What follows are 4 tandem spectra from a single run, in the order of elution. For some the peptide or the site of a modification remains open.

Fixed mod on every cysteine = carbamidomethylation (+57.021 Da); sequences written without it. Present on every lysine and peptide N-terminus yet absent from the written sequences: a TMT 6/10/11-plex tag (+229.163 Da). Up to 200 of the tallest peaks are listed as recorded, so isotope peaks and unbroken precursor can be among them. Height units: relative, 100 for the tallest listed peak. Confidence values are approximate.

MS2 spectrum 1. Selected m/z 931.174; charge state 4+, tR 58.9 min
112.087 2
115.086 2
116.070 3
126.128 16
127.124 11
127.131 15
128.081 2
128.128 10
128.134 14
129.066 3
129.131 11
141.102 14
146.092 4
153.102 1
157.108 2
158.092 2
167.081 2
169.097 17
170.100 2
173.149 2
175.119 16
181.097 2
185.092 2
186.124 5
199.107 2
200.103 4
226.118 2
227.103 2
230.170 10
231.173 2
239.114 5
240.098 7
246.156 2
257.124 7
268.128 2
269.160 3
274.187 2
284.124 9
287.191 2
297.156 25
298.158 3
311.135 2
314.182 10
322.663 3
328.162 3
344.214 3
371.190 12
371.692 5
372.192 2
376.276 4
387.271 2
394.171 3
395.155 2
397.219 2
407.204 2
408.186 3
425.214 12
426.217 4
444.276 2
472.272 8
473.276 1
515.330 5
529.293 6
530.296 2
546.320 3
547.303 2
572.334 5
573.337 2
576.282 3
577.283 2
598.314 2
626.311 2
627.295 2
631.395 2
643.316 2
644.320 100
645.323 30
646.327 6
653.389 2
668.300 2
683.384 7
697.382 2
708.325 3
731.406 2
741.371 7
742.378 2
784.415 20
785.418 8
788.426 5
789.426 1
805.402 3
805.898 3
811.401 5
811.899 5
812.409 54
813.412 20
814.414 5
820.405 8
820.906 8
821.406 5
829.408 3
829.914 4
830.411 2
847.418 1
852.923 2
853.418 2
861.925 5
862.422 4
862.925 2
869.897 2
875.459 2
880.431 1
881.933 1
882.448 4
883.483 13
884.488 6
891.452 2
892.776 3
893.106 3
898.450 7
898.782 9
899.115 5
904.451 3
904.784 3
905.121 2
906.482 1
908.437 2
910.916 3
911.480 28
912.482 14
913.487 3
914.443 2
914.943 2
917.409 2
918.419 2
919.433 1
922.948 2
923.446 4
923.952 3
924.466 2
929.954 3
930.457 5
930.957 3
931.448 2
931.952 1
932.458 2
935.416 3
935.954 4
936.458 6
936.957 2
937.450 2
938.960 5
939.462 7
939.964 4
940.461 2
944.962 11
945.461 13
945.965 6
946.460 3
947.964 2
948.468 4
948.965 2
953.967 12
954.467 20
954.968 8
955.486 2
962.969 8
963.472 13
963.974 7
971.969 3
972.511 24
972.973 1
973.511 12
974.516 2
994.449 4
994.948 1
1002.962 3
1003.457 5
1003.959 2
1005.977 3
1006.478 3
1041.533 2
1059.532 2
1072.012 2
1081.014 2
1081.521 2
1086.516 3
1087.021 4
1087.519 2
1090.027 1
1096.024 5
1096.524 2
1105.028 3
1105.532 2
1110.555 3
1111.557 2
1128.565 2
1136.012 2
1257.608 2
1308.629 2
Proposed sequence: GGQGDPAVPAQQPADPST[+79.9663]PERQSS[+79.9663]PSGSEQLVR picked at isotope +2 0.50 or GGQGDPAVPAQQPADPS[+79.9663]TPERQSS[+79.9663]PSGSEQLVR picked at isotope +2 0.25 or GGQGDPAVPAQQPADPSTPERQS[+79.9663]S[+79.9663]PSGSEQLVR picked at isotope +2 0.10 or GGQGDPAVPAQQPADPS[+79.9663]TPERQ[+0.9840]S[+79.9663]SPSGSEQLVR picked at isotope +1 0.05
Matched peaks, assuming the first: [(112.09, "immonium R-NH3"), (126.13, "reporter"), (127.12, "reporter"), (127.13, "reporter"), (128.13, "reporter"), (128.13, "reporter"), (129.13, "reporter"), (157.11, "y1-H2O"), (158.09, "y1-NH3"), (175.12, "y1"), (230.17, "intact tag"), (231.17, "intact tag iso1"), (274.19, "y2"), (284.12, "int(DPA)"), (287.19, "b1"), (297.16, "int(PAQ)"), (298.16, "int(PAQ) iso1"), (328.16, "int(AQQ)"), (344.21, "b2"), (371.19, "int(EQL)"), (372.19, "int(EQL) iso1"), (387.27, "y3"), (425.21, "int(PAQQ)"), (426.22, "int(PAQQ) iso1"), (444.28, "a3"), (472.27, "b3"), (473.28, "b3 iso1"), (515.33, "y4"), (529.29, "b4"), (530.30, "b4 iso1"), (626.31, "b5-H2O"), (627.30, "b5-NH3"), (644.32, "b5"), (645.32, "b5 iso1"), (646.33, "b5 iso2"), (731.41, "y6"), (741.37, "b6"), (742.38, "b6 iso1"), (784.42, "a7"), (785.42, "a7 iso1"), (788.43, "y7"), (789.43, "y7 iso1"), (812.41, "b7"), (813.41, "b7 iso1"), (814.41, "b7 iso2"), (875.46, "y8"), (883.48, "a8"), (884.49, "a8 iso1"), (911.48, "b8"), (912.48, "b8 iso1"), (913.49, "b8 iso2"), (955.49, "y9-NH3"), (972.51, "y9"), (973.51, "y9 iso1"), (974.52, "y9 iso2"), (1041.53, "y10-H3PO4"), (1128.57, "y11-H3PO4")]

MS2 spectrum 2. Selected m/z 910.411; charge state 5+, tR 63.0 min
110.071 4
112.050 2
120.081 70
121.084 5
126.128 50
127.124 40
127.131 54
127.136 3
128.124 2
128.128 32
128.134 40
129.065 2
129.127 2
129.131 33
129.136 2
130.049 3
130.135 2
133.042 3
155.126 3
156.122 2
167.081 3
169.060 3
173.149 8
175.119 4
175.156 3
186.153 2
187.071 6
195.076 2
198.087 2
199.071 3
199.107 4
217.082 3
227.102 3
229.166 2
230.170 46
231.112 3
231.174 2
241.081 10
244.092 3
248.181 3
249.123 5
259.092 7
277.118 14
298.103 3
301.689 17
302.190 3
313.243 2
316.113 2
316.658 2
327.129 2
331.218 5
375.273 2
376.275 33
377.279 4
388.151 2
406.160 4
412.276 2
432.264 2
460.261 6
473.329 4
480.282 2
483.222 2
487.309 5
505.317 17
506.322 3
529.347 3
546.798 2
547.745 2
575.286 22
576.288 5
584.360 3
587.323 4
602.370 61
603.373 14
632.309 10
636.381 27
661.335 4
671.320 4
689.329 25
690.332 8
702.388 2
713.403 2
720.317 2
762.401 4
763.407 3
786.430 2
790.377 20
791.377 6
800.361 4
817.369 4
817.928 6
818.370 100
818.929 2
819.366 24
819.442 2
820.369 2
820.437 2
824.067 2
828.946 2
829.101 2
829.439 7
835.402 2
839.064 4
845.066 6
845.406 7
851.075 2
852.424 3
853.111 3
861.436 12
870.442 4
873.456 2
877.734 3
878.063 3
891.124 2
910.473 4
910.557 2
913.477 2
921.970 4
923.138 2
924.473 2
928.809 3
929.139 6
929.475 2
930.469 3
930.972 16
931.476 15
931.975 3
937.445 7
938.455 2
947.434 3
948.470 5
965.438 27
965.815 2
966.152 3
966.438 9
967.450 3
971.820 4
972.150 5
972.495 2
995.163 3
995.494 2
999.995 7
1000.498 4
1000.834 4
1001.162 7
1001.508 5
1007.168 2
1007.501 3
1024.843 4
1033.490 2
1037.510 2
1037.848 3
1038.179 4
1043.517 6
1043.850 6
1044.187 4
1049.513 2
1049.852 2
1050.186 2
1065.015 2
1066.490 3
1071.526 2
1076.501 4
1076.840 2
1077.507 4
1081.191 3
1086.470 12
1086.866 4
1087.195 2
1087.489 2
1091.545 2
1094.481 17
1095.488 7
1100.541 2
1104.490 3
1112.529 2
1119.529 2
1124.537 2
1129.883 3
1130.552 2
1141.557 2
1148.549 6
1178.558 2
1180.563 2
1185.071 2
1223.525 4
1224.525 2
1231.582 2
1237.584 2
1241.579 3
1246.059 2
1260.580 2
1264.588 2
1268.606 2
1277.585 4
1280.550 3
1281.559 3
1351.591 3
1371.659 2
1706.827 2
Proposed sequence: TEDGGEFEEGASENNAKES[+79.9663]S[+79.9663]PEKEAEEGCPEK picked at isotope +1 0.50 or TEDGGEFEEGAS[+79.9663]ENNAKESS[+79.9663]PEKEAEEGCPEK picked at isotope +1 0.35 or TEDGGEFEEGAS[+79.9663]ENNAKES[+79.9663]SPEKEAEEGCPEK picked at isotope +1 0.05
Matched peaks, assuming the first: [(120.08, "immonium F"), (121.08, "immonium F iso1"), (126.13, "reporter"), (127.12, "reporter"), (127.13, "reporter"), (127.14, "reporter"), (128.12, "reporter"), (128.13, "reporter"), (128.13, "reporter"), (129.07, "int(GA)"), (129.13, "reporter"), (129.13, "reporter"), (129.14, "reporter"), (130.14, "reporter"), (133.04, "immonium C(cam)"), (169.06, "int(GE-H2O)"), (187.07, "int(GE)"), (199.07, "int(SE-H2O)"), (199.11, "int(PE-CO)"), (217.08, "int(SE)"), (227.10, "int(PE)"), (230.17, "intact tag"), (231.17, "intact tag iso1"), (241.08, "int(EE-H2O)"), (244.09, "int(EN)"), (249.12, "int(EF-CO)"), (259.09, "int(EE)"), (277.12, "int(EF)"), (298.10, "int(EEG-H2O)"), (301.69, "y3++"), (302.19, "y3++ iso1"), (316.11, "int(EEG)"), (331.22, "b1"), (376.28, "y1"), (377.28, "y1 iso1"), (388.15, "int(EFE-H2O)"), (406.16, "int(EFE)"), (432.26, "a2"), (460.26, "b2"), (487.31, "y2-H2O"), (505.32, "y2"), (506.32, "y2 iso1"), (575.29, "b3"), (576.29, "b3 iso1"), (584.36, "y3-H2O"), (602.37, "y3"), (603.37, "y3 iso1"), (632.31, "b4"), (661.34, "a5"), (671.32, "b5-H2O"), (689.33, "b5"), (690.33, "b5 iso1"), (713.40, "int(PEKE)"), (762.40, "y4"), (763.41, "y4 iso1"), (790.38, "a6"), (791.38, "a6 iso1"), (800.36, "b6-H2O"), (817.93, "y10++"), (818.37, "b6"), (819.37, "b6 iso1"), (820.37, "b6 iso2"), (913.48, "int(PEKEAE)"), (921.97, "y12-H2O++"), (930.97, "y12++"), (931.48, "y12++ iso1"), (931.98, "y12++ iso2"), (937.45, "a7"), (938.46, "a7 iso1"), (947.43, "b7-H2O"), (948.47, "y6"), (965.44, "b7"), (966.44, "b7 iso1"), (967.45, "b7 iso2"), (1066.49, "a8"), (1077.51, "y7"), (1094.48, "b8"), (1095.49, "b8 iso1"), (1112.53, "b17++"), (1148.55, "y8"), (1223.53, "b9"), (1224.53, "b9 iso1"), (1277.59, "y9"), (1280.55, "b10"), (1281.56, "b10 iso1"), (1351.59, "b11")]

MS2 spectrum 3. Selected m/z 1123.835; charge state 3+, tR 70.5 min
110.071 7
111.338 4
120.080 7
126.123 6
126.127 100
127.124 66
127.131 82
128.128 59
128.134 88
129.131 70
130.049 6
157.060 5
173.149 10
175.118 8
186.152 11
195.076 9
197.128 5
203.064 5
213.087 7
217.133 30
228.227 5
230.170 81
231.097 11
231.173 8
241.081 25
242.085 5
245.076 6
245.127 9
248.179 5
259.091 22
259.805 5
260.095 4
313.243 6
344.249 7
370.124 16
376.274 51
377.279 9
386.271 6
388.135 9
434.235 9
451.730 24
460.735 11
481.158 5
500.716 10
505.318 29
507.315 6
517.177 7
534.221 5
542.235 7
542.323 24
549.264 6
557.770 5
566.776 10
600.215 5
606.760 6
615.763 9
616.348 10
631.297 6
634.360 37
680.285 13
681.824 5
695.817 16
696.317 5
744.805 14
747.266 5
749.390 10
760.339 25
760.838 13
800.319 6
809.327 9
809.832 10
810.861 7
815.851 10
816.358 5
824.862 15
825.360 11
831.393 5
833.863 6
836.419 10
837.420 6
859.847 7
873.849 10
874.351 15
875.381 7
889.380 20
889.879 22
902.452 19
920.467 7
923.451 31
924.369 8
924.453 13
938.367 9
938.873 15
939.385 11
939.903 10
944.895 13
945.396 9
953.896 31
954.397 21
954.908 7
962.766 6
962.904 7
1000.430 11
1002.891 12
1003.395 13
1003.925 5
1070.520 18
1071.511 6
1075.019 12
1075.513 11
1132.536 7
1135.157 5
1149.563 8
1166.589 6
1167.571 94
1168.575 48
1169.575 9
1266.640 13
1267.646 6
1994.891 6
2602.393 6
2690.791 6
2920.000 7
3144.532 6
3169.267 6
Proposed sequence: RS[+79.9663]STSGDTEEEEEEEVVPFSSDEQ[+0.9840]K 0.90
Matched peaks: [(120.08, "immonium F"), (126.12, "reporter"), (126.13, "reporter"), (127.12, "reporter"), (127.13, "reporter"), (128.13, "reporter"), (128.13, "reporter"), (129.13, "reporter"), (197.13, "int(VP)"), (203.06, "int(SD)"), (213.09, "int(TE-H2O)"), (217.13, "int(PF-CO)"), (230.17, "intact tag"), (231.10, "int(TE)"), (231.17, "intact tag iso1"), (241.08, "int(EE-H2O)"), (242.09, "int(EE-H2O) iso1"), (245.08, "int(DE)"), (245.13, "int(PF)"), (259.09, "int(EE)"), (260.10, "int(EE) iso1"), (370.12, "int(EEE-H2O)"), (376.27, "y1"), (377.28, "y1 iso1"), (386.27, "b1"), (388.14, "int(EEE)"), (451.73, "b7-H3PO4++"), (500.72, "b7++"), (505.32, "y2"), (517.18, "int(EEEE)"), (534.22, "int(PFSSD)"), (542.24, "b8-H2O++"), (542.32, "b3-H3PO4"), (566.78, "b9-H3PO4++"), (606.76, "b9-H2O++"), (615.76, "b9++"), (616.35, "y3-H2O"), (631.30, "b10-H3PO4++"), (634.36, "y3"), (680.29, "b10++"), (695.82, "b11-H3PO4++"), (696.32, "b11-H3PO4++ iso1"), (744.81, "b11++"), (749.39, "y4"), (760.34, "b12-H3PO4++"), (760.84, "b12-H3PO4++ iso1"), (800.32, "b12-H2O++"), (809.33, "b12++"), (809.83, "b12++ iso1"), (824.86, "b13-H3PO4++"), (825.36, "b13-H3PO4++ iso1"), (836.42, "y5"), (837.42, "y5 iso1"), (873.85, "b13++"), (874.35, "b13++ iso1"), (889.38, "b14-H3PO4++"), (889.88, "b14-H3PO4++ iso1"), (902.45, "b7-H3PO4"), (923.45, "y6"), (924.45, "y6 iso1"), (938.37, "b14++"), (938.87, "b14++ iso1"), (953.90, "b15-H3PO4++"), (954.40, "b15-H3PO4++ iso1"), (1000.43, "b7"), (1002.89, "b15++"), (1003.40, "b15++ iso1"), (1070.52, "y7"), (1132.54, "b9-H3PO4"), (1149.56, "y8-H2O"), (1167.57, "y8"), (1168.58, "y8 iso1"), (1169.58, "y8 iso2"), (1266.64, "y9"), (1267.65, "y9 iso1")]

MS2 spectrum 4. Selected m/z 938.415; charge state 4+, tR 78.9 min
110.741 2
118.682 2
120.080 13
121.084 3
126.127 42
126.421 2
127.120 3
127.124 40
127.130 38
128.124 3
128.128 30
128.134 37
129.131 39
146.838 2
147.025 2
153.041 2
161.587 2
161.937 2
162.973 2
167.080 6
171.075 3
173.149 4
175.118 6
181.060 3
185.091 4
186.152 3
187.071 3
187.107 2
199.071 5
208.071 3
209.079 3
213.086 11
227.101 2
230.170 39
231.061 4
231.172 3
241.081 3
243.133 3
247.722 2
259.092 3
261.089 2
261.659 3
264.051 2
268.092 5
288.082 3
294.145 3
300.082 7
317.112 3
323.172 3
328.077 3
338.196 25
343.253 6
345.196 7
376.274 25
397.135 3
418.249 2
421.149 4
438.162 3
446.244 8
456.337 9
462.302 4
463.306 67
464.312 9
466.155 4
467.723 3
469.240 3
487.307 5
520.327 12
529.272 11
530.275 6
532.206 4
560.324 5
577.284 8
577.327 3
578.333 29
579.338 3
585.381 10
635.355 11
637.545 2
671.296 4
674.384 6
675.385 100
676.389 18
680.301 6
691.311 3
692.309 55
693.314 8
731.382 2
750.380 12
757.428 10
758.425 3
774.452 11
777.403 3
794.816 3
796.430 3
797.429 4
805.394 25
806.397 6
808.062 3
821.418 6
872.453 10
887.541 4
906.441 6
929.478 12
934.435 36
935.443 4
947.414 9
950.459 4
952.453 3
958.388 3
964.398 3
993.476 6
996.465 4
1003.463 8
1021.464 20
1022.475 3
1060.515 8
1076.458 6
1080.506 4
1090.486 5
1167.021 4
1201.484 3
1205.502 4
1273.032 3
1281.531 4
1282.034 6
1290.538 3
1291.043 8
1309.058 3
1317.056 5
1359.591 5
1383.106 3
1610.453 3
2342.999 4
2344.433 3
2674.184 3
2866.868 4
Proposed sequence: DTMDLES[+79.9663]S[+79.9663]SSEEEKEDDDDALVP[+15.9949]DSK picked at isotope +1 0.35 or DTM[+15.9949]DLES[+79.9663]SS[+79.9663]SEEEKEDDDDALVPDSK picked at isotope +1 0.10 or DTM[+15.9949]DLES[+79.9663]S[+79.9663]SSEEEKEDDDDALVPDSK picked at isotope +1 0.10 or DTM[+15.9949]DLES[+79.9663]SSS[+79.9663]EEEKEDDDDALVPDSK picked at isotope +1 0.10 or another sequence or form 0.35
Matched peaks, assuming the first: [(126.13, "reporter"), (127.12, "reporter"), (127.12, "reporter"), (127.13, "reporter"), (128.12, "reporter"), (128.13, "reporter"), (128.13, "reporter"), (129.13, "reporter"), (230.17, "intact tag"), (231.17, "intact tag iso1"), (345.20, "b1"), (376.27, "y1"), (418.25, "a2"), (446.24, "b2"), (463.31, "y2"), (464.31, "y2 iso1"), (560.32, "y3-H2O"), (577.28, "b3"), (578.33, "y3"), (579.34, "y3 iso1"), (692.31, "b4"), (693.31, "b4 iso1"), (777.40, "a5"), (805.39, "b5"), (806.40, "b5 iso1"), (906.44, "a6"), (934.44, "b6"), (935.44, "b6 iso1"), (1003.46, "b7-H3PO4"), (1359.59, "y20-H3PO4++")]

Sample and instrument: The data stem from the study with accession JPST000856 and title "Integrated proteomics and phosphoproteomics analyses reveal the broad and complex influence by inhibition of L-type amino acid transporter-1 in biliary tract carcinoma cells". The sample was obtained from Homo sapiens. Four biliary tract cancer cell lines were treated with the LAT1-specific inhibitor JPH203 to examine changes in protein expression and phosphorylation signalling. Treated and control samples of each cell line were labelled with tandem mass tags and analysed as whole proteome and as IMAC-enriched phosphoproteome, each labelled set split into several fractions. The sample: strain: HuCCT1; material: biliary tract cancer cells; extract: IMAC phosphopeptide enrichment. Digestion of the proteins employed trypsin. MS/MS acquired on Q Exactive.